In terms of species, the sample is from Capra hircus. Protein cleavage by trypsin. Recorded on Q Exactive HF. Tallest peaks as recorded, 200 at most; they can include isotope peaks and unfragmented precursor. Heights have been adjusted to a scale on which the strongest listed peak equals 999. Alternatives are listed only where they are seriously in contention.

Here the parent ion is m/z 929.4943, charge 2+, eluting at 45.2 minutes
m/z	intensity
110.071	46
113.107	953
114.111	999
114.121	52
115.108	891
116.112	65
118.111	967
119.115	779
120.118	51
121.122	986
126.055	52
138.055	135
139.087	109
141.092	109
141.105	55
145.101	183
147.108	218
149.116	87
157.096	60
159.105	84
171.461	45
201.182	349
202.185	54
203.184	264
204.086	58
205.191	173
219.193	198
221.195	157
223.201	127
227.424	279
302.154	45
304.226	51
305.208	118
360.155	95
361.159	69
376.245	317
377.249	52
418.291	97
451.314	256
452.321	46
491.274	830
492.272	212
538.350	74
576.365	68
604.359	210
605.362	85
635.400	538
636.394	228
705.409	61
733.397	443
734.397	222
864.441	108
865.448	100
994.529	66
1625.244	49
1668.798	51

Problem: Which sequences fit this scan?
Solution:
* (itraq8)-ADIEMPFDPSK(itraq8): very strong, 99%

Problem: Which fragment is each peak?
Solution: 114.111 tag reporter, 121.122 tag reporter, 118.111 tag reporter, 113.107 tag reporter, 115.108 tag reporter, 491.274 b2+, 119.115 tag reporter, 635.400 y3+, 733.397 b4+, 376.245 b1+, 451.314 y1+, 734.397 b4+ isotope, 604.359 b3+, 864.441 b5+, 865.448 b5+ isotope, 360.155 int. PFD, 605.362 b3+ isotope, 538.350 y2+, 576.365 a3+, 116.112 tag reporter, 705.409 a4+, 114.121 tag reporter, 377.249 b1+ isotope, 120.118 tag reporter, 452.321 y1+ isotope

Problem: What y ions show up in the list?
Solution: y1, y2 and y3.